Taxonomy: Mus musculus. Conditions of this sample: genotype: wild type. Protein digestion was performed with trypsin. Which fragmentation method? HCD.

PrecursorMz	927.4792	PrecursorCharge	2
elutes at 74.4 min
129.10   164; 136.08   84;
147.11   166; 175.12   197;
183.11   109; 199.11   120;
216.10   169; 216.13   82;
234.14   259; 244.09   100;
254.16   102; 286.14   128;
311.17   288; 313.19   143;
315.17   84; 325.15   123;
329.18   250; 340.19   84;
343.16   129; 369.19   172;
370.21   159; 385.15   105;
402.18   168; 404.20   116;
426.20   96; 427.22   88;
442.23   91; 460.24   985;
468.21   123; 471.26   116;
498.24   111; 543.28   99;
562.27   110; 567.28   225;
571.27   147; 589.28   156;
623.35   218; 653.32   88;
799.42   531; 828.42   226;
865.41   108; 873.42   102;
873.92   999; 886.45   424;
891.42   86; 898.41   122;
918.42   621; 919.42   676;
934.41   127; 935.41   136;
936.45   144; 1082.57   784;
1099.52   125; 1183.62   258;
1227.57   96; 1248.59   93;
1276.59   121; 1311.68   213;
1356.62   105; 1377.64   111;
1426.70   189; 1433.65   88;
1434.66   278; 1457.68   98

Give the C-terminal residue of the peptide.
Lysine, i.e. K.

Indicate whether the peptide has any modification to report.
Yes. Mods: deamidation on N5.

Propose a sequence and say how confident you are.
* LSQVN[Deamidated]GATPVSPIEPESK (firm)

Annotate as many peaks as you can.
129.10 [y1-H2O], 147.11 [y1], 183.11 [b2-H2O], 216.13 [y2-H2O], 234.14 [y2], 244.09 [internal N[Deamidated]GA], 311.17 [b3-H2O], 315.17 [internal SQV], 329.18 [b3], 340.19 [internal PIE], 343.16 [internal QVN[Deamidated]], 427.22 [internal SPIE], 442.23 [y4-H2O], 460.24 [y4], 543.28 [b5], 571.27 [y5-H2O], 589.28 [y5], 653.32 [b7-H2O], 799.42 [y7], 886.45 [y8], 1082.57 [y10], 1183.62 [y11], 1311.68 [y13], 1426.70 [y14]